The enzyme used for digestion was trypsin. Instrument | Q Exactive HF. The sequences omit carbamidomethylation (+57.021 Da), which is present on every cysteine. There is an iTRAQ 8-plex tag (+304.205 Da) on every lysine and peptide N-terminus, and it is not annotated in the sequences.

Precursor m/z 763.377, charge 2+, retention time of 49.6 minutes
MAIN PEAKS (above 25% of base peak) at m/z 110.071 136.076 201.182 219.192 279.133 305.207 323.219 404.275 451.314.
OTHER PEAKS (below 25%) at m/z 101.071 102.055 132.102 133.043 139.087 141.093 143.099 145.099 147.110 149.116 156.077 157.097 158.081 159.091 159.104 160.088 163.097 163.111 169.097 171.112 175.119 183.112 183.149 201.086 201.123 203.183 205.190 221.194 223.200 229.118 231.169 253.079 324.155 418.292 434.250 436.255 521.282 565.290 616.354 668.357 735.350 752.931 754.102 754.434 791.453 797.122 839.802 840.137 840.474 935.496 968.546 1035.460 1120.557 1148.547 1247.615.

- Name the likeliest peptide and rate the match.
  EWDNEGLVPY, 0.98

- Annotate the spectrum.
  102.055 → immonium E
136.076 → immonium Y
159.091 → immonium W
279.133 → y2+
434.250 → b1+
735.350 → b3+
1035.460 → b6+
1120.557 → a7+
1148.547 → b7+
1247.615 → b8+

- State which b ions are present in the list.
  b1, b3, b6, b7 and b8.

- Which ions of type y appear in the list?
  y2.